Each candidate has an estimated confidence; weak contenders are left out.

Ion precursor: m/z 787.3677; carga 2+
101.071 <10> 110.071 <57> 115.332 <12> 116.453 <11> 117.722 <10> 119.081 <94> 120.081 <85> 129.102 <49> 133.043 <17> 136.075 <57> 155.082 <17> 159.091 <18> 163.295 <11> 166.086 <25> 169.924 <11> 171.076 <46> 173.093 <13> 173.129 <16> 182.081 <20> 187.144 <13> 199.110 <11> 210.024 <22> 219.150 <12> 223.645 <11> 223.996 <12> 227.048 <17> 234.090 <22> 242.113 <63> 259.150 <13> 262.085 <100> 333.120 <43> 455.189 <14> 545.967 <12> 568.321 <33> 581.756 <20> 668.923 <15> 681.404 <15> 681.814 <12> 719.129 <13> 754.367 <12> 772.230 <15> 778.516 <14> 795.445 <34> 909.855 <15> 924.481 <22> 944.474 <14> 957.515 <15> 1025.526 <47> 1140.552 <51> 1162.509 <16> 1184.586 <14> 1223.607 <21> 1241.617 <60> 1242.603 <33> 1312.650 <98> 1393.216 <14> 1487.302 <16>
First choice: TC(+57.02)ATDTENIRFVF
Confidence: 0.99
Close rivals: none
Modifications: carbamidomethylation on C2; Monoisotopic mass: 1572.7242 Da; Precursor error: -2.2 ppm; Bonds covered: 10 of 12; Measured neutral mass: 1572.721 Da; Order taken from the database: T1-C2, F11-V12
Marked peaks:
101.071 <10>[unassigned] 110.071 <57>[unassigned] 115.332 <12>[unassigned] 116.453 <11>[unassigned] 117.722 <10>[unassigned] 119.081 <94>[unassigned] 120.081 <85>[imm F] 129.102 <49>[unassigned] 133.043 <17>[imm C(cam)] 136.075 <57>[unassigned] 155.082 <17>[AT-H2O internal] 159.091 <18>[unassigned] 163.295 <11>[unassigned] 166.086 <25>[y1] 169.924 <11>[unassigned] 171.076 <46>[unassigned] 173.093 <13>[AT internal] 173.129 <16>[unassigned] 182.081 <20>[unassigned] 187.144 <13>[unassigned] 199.110 <11>[unassigned] 210.024 <22>[unassigned] 219.150 <12>[unassigned] 223.645 <11>[unassigned] 223.996 <12>[unassigned] 227.048 <17>[unassigned] 234.090 <22>[a2] 242.113 <63>[unassigned] 259.150 <13>[unassigned] 262.085 <100>[b2] 333.120 <43>[b3] 455.189 <14>[unassigned] 545.967 <12>[unassigned] 568.321 <33>[y4] 581.756 <20>[b10++] 668.923 <15>[unassigned] 681.404 <15>[y5] 681.814 <12>[unassigned] 719.129 <13>[unassigned] 754.367 <12>[unassigned] 772.230 <15>[unassigned] 778.516 <14>[unassigned] 795.445 <34>[y6] 909.855 <15>[unassigned] 924.481 <22>[y7] 944.474 <14>[unassigned] 957.515 <15>[unassigned] 1025.526 <47>[y8] 1140.552 <51>[y9] 1162.509 <16>[b10] 1184.586 <14>[unassigned] 1223.607 <21>[y10-H2O] 1241.617 <60>[y10] 1242.603 <33>[unassigned] 1312.650 <98>[y11] 1393.216 <14>[unassigned] 1487.302 <16>[unassigned]

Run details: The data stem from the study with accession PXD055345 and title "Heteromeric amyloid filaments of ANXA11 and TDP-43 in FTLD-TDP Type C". This one is from Homo sapiens. Sample details: material: prefrontal cortex, sarkosyl-insoluble filament extract; clinical group: FTLD-TDP type C; extract: sarkosyl-insoluble, chymotrypsin digest; fraction: 5. Enzymatic digestion was performed using chymotrypsin. Mass spectrometer: Q Exactive Plus. Fragmentation method: HCD.